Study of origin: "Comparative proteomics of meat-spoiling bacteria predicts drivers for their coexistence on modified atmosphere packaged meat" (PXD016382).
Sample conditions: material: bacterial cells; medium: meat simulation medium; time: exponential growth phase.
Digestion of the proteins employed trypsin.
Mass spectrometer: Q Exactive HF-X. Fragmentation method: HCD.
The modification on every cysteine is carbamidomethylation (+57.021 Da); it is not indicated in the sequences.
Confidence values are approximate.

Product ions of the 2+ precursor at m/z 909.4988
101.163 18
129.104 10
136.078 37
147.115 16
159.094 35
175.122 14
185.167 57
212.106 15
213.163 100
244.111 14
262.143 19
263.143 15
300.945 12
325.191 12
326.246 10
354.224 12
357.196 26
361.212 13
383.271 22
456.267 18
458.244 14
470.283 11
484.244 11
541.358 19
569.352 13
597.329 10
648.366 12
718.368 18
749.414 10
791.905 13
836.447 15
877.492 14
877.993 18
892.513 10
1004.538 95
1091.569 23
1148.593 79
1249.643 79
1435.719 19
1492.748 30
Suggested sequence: LVIGWTGSPASTSSLVDK, 0.99
Modifications: none
Elemental formula: C81H132N20O27
Mass error: +14.3 ppm
Matched intensity: 77%
Taxon: Carnobacterium maltaromaticum
Observed mass: 1816.983 Da
Fragment assignments:
- y1-H2O, 129.104
- y1, 147.115
- Imm-W, 159.094
- a2, 185.167
- b2, 213.163
- internal-GW, 244.111
- y2, 262.143
- b3, 326.246
- internal-IGW, 357.196
- y3, 361.212
- b4, 383.271
- internal-VIGW, 456.267
- internal-IGWT, 458.244
- a5, 541.358
- b5, 569.352
- y6, 648.366
- y14++, 718.368
- y7, 749.414
- y8, 836.447
- y10, 1004.538
- y11, 1091.569
- y12, 1148.593
- y13, 1249.643
- y14, 1435.719
- y15, 1492.748